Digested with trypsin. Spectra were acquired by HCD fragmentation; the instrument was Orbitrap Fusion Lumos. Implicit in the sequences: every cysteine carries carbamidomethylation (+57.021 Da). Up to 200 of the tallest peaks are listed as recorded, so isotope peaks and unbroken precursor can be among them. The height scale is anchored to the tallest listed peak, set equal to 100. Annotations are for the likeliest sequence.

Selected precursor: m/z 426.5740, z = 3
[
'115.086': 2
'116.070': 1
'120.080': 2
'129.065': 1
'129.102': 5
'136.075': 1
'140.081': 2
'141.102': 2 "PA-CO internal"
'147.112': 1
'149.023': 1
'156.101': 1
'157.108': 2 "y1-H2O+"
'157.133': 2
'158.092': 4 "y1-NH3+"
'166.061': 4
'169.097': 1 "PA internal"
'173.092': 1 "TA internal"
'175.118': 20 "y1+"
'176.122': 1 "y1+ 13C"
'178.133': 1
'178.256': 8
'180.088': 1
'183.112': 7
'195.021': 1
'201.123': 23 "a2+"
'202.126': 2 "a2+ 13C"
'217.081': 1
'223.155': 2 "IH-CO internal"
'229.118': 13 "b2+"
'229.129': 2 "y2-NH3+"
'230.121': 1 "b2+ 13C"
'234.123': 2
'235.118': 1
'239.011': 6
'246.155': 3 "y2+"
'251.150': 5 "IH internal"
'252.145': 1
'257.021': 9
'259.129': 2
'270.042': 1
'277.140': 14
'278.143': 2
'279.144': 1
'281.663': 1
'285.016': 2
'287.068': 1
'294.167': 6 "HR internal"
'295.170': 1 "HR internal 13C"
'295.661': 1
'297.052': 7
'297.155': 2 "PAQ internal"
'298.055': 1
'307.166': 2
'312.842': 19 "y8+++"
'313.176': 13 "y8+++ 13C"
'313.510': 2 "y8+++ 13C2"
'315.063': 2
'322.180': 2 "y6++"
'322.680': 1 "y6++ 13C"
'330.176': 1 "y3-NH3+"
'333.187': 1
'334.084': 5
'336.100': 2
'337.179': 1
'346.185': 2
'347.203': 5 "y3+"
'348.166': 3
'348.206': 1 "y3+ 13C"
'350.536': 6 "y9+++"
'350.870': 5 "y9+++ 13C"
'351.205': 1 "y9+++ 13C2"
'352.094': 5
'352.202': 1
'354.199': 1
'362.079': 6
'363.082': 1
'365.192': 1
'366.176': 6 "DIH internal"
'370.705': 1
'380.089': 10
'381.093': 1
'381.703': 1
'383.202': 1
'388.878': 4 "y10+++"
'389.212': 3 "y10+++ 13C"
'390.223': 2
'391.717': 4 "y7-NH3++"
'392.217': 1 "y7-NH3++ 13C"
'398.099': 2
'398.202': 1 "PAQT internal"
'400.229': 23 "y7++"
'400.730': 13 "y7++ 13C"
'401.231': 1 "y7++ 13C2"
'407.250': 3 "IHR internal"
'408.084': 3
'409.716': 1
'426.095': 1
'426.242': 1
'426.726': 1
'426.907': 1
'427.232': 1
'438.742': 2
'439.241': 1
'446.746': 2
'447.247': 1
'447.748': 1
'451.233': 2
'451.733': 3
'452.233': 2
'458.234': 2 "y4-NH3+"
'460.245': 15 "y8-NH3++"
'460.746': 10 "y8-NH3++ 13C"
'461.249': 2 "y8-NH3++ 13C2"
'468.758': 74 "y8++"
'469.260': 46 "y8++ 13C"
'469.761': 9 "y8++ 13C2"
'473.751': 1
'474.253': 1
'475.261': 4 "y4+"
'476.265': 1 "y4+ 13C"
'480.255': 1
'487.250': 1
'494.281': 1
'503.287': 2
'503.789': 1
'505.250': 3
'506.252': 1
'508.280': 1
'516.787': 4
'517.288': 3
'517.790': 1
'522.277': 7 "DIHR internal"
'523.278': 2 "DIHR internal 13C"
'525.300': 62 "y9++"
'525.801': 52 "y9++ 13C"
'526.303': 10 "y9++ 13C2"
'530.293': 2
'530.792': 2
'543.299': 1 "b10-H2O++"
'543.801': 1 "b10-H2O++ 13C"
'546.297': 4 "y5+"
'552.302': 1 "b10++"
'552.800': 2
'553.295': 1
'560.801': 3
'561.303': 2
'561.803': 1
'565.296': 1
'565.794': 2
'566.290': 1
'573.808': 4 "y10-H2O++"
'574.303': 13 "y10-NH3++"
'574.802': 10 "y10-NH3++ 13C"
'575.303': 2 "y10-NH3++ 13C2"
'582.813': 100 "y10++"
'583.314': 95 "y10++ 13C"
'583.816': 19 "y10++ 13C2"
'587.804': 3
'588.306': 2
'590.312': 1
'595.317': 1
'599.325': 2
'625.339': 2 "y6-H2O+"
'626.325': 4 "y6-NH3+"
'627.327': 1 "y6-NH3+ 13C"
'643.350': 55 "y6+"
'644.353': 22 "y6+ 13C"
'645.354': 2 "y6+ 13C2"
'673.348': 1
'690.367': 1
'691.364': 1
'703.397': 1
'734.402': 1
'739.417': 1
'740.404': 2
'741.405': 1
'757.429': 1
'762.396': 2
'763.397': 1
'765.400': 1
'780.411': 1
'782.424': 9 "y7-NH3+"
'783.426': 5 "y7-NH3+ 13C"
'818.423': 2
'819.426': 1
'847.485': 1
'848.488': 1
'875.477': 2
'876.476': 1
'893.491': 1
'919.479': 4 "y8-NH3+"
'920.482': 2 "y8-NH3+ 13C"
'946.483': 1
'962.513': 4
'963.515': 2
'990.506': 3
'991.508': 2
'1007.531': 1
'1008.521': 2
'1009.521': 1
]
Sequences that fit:
* IDIHRPAQTAR [very high, 99%]
Calculated mass: 1276.7000 Da | Mass error: +0.1 ppm | Matched intensity: 77% | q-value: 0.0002 | Neutral mass: 1276.700 Da | Order not fixed by the main ion series: none